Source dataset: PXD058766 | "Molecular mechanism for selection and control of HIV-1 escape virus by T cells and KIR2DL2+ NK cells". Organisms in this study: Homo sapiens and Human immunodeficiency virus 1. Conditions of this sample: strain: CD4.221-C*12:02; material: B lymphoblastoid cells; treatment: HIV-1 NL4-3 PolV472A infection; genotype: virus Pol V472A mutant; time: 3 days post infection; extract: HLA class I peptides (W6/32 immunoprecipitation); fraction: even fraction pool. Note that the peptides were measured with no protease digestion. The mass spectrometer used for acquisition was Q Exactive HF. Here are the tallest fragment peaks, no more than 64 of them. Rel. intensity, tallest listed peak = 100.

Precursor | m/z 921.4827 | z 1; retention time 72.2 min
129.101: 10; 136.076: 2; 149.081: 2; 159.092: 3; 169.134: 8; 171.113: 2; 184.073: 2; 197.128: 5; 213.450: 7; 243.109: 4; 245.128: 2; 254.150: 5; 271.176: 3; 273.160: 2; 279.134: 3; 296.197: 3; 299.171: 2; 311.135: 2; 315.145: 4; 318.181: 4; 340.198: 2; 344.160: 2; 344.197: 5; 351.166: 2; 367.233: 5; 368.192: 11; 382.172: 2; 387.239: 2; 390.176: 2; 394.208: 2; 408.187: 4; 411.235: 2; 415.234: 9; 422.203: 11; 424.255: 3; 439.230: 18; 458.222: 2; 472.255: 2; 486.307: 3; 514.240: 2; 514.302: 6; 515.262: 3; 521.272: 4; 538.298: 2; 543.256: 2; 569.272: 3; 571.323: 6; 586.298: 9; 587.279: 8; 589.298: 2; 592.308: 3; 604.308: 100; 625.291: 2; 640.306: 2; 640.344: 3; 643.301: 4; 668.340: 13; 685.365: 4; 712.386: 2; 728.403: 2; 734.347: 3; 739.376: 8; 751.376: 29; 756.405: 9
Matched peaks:
351.166 y3
408.187 y4
604.308 y6
751.376 y7
171.113 b2
318.181 b3
415.234 b4
514.302 b5
571.323 b6
685.365 b7
756.405 b8
390.176 y4-H2O
587.279 y6-NH3
734.347 y7-NH3
668.340 b7-NH3
739.376 b8-NH3
387.239 a4
486.307 a5
728.403 a8
169.134 internal PV-CO
197.128 internal PV
243.109 internal GNA
245.128 internal FP
254.150 internal PVG
344.197 internal FPV
368.192 internal PVGN
439.230 internal PVGNA
Suggested sequence: VAFPVGNAF
Confidence: 99%
Mods: none | Matched intensity: 70% | Bond coverage: 7 of 8 | Protein: Endoplasmic reticulum transmembrane helix translocase (ATP13A1, Q9HD20) | Location: 192-200 | Precursor neutral mass: 920.475 Da | Order not shown by the fragments: V1-A2